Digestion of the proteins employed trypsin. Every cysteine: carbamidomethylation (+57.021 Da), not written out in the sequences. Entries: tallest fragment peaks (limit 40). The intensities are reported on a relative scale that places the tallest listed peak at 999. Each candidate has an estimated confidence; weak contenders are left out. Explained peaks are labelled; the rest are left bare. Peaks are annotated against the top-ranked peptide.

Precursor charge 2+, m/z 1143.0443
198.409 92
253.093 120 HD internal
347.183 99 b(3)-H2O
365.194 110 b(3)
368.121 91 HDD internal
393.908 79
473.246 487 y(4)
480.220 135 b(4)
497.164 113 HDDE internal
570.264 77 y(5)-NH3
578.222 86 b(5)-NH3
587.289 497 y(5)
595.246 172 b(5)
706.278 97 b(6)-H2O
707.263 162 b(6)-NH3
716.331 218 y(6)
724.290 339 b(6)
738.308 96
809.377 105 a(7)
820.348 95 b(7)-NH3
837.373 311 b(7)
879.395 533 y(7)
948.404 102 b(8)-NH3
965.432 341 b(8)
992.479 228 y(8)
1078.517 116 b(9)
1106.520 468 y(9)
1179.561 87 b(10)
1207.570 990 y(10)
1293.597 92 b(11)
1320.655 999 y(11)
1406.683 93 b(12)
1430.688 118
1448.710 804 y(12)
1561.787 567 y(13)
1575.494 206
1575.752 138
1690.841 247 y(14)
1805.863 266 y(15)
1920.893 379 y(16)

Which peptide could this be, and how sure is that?
LNHDDELQLTNLYENPNSR
Confidence: 99%

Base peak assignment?
m/z 1320.655 is y(11): the last 11 residues (LTNLYENPNSR), charge 1+.

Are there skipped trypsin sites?
The peptide contains none.

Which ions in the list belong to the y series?
y4, y5, y6, y7, y8, y9, y10, y11, y12, y13, y14, y15 and y16.

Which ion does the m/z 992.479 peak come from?
m/z 992.479, ion y(8), the last 8 residues (LYENPNSR), charge 1+.